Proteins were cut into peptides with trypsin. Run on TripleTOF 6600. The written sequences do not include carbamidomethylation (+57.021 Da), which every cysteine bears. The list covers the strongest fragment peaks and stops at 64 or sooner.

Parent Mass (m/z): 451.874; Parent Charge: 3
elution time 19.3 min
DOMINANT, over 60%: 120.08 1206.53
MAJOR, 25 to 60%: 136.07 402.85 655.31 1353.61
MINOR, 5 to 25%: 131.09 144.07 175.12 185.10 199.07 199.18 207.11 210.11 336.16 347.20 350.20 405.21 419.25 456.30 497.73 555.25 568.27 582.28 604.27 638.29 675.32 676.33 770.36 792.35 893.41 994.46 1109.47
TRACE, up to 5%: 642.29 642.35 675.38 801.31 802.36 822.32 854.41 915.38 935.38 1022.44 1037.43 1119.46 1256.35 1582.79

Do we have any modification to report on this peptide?
No modification to report.

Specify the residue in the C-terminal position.
Arginine [R].

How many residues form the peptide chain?
11 amino acid residues.

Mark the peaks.
120.08: imm(F)
136.07: imm(Y)
144.07: y2-NH3++
175.12: y1
402.85: y10+++
405.21: y3
497.73: y8++
555.25: y9++
568.27: y4
638.29: y5-NH3
655.31: y5
792.35: y6
893.41: y7
994.46: y8
1109.47: y9
1206.53: y10

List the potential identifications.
{"FPDTTHSYTER": 0.99}